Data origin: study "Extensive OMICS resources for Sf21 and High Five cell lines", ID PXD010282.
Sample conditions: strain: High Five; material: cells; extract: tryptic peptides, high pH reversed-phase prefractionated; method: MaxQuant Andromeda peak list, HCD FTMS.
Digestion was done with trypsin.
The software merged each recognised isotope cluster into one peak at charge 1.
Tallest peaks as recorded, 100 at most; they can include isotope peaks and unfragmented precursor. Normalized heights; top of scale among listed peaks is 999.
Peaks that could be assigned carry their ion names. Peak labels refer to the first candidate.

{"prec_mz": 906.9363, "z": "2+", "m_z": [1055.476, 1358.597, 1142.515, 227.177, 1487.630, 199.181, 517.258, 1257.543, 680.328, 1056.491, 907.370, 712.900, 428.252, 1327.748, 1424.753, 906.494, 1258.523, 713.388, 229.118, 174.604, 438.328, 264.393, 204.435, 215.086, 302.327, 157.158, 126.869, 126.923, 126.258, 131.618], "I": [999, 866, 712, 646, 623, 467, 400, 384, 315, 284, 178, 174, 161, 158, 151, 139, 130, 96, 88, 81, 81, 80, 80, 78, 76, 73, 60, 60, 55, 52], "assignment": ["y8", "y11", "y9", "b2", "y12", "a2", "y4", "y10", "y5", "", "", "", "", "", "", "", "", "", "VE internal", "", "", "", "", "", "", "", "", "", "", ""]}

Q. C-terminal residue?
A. Arginine [R].

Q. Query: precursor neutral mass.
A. Evaluating 2 × (m/z − 1.00728) gives 1811.858 Da.

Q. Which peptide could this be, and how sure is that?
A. LLVETDSPFMYPNMR (prob. 0.99)

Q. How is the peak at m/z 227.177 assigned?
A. The peak at m/z 227.177 belongs to b2, i.e. the first 2 residues (LL), charge 1+.

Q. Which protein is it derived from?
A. Deoxyribonuclease TATDN1 (LOC118275512, A0A9R0DQF9, Spodoptera frugiperda), residues 222 to 236 (shared; other genes: 2).